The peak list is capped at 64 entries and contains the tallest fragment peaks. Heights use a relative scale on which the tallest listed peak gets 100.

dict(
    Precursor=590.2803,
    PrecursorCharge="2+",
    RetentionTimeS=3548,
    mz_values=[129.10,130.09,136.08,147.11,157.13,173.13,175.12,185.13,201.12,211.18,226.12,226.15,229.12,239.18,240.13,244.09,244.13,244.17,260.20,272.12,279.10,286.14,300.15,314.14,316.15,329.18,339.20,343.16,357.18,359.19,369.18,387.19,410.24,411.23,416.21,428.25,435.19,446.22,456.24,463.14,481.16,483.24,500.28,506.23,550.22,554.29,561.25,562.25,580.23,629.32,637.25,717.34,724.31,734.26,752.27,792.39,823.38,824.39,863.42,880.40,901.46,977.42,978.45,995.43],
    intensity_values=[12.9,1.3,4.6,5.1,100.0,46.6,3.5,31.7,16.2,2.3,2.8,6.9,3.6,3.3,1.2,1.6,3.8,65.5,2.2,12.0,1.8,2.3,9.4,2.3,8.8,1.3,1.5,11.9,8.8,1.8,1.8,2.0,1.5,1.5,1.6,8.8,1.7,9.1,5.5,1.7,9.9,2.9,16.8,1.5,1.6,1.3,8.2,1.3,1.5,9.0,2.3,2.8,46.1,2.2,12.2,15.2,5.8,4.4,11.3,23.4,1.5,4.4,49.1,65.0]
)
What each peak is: 147.11 (y1 +K), 244.17 (y2 +P), 359.19 (y3 +D), 446.22 (y4 +S), 561.25 (y5 +D), 724.31 (y6 +Y), 823.38 (y7 +V), 880.40 (y8 +G), 995.43 (y9 +D), 185.13 (b2 +AI), 300.15 (b3 +D), 357.18 (b4 +G), 456.24 (b5 +V), 129.10 (y1-H2O), 130.09 (y1-NH3), 226.15 (y2-H2O), 272.12 (y5-H2O 2+), 977.42 (y9-H2O), 157.13 (a2), 329.18 (a4), 428.25 (a5), 229.12 (internal ID), 279.10 (internal YD), 286.14 (internal IDG), 435.19 (internal DGVY), 481.16 (internal YDSD), 136.08 (imm(Y))
Best candidate: AIDGVYDSDPK 99%
Calculated mass: 1178.5455 Da; Matched intensity: 64%; Bonds covered: 9 of 10; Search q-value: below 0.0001; Order not shown by the fragments: A1-I2
Probable second peptide in the scan: TVDAYEPVER (2+, m/z 589.79): 175.12 (y1), 201.12 (b2), 316.15 (b3), 387.19 (b4), 500.28 (y4), 629.32 (y5), 792.39 (y6), 863.42 (y7), 978.45 (y8)

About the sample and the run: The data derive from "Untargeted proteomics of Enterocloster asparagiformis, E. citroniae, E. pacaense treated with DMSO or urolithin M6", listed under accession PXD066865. Recorded for this sample: material: cell lysate; treatment: vehicle (DMSO); time: 4 h. The protein sample was treated with trypsin for digestion. Source instrument: Orbitrap Fusion.